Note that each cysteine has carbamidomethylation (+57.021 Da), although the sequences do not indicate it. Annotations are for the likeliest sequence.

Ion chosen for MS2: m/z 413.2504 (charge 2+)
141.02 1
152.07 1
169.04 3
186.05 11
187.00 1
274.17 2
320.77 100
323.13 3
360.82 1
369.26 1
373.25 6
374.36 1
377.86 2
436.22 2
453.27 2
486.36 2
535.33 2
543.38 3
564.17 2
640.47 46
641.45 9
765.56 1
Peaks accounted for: 274.17 is y_2, 373.25 is y_3, 543.38 is y_5, 640.47 is y_6, 320.77 is y_6^2, 186.05 is b_2, 453.27 is b_5, 169.04 is b_2-NH3, 323.13 is b_4-NH3, 436.22 is b_5-NH3, 374.36 is y_3+i, 641.45 is y_6+i
Potential peptides:
#1 ANPGLVVR (99%)
Error: -0.7 ppm | Intensity explained: 93% | Backbone bonds with an ion: 4 of 7 | Measured neutral mass: 824.486 Da | Order not fixed by the main ion series: A1-N2, G4-L5, V7-R8

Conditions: The proteins were cleaved with trypsin. Instrument: LTQ Orbitrap Velos; fragmentation: CID. Fragment tolerance: 0.5 m/z.